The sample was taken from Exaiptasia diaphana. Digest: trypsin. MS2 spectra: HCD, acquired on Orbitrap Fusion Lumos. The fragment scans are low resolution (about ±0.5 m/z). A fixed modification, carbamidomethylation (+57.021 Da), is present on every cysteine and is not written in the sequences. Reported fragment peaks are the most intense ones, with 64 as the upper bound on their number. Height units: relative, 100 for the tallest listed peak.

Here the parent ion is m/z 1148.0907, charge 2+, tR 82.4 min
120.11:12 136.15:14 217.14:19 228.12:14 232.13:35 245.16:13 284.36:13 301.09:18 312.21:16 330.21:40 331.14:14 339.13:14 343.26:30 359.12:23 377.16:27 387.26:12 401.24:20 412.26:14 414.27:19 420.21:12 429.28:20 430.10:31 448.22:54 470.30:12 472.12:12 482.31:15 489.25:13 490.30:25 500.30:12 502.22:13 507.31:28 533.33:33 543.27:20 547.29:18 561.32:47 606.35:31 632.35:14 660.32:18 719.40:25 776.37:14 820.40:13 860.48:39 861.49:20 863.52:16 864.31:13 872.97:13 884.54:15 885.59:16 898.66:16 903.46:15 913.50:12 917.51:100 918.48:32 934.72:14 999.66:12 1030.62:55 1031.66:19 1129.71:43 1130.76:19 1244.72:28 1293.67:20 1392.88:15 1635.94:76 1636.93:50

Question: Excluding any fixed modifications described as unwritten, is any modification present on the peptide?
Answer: No modification to report.

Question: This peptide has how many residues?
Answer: 21 residues long.

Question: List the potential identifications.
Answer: ACSEIVPFFDVLGPTTFAPVK
Estimated confidence: 99%

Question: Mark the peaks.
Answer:
- 343.26: y3
- 414.27: y4
- 561.32: y5
- 860.48: y8
- 917.51: y9
- 1030.62: y10
- 1129.71: y11
- 1244.72: y12
- 1635.94: y15
- 232.13: b2
- 448.22: b4
- 660.32: b6
- 228.12: y2-H2O
- 301.09: b3-H2O
- 430.10: b4-H2O
- 543.27: b5-H2O
- 420.21: a4
- 533.33: a5
- 632.35: a6
- 120.11: imm. F
- 861.49: y8 isotope
- 918.48: y9 isotope
- 1031.66: y10 isotope
- 1130.76: y11 isotope
- 1636.93: y15 isotope

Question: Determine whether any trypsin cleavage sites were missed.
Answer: There are none.

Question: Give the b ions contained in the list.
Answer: b2, b4 and b6.